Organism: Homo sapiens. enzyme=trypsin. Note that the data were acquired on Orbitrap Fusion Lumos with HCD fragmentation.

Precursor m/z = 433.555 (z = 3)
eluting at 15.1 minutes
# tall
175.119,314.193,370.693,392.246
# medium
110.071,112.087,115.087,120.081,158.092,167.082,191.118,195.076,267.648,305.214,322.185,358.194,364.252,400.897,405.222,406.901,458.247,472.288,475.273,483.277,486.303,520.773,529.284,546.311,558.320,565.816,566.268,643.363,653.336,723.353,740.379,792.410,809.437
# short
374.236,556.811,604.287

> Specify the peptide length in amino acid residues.
It has 9 residues.

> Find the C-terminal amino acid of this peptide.
Arginine [R].

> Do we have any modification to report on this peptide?
Yes. Present: a TMTpro tag on the N-terminus and phosphorylation on S3.

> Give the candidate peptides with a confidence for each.
(tmtpro)-SPS(ph)PASGRR (prob. 98%)

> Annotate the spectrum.
112.09	imm(R-NH3)
158.09	y1-NH3
175.12	y1
305.21	tag ion
314.19	y2-NH3
322.19	y6++
364.25	a1
392.25	b1
400.90	precursor-H3PO4+++
405.22	y8-H3PO4++
458.25	y4-NH3
475.27	y4
529.28	y5-NH3
546.31	y5
558.32	b3-H3PO4
643.36	y6
809.44	y8-H3PO4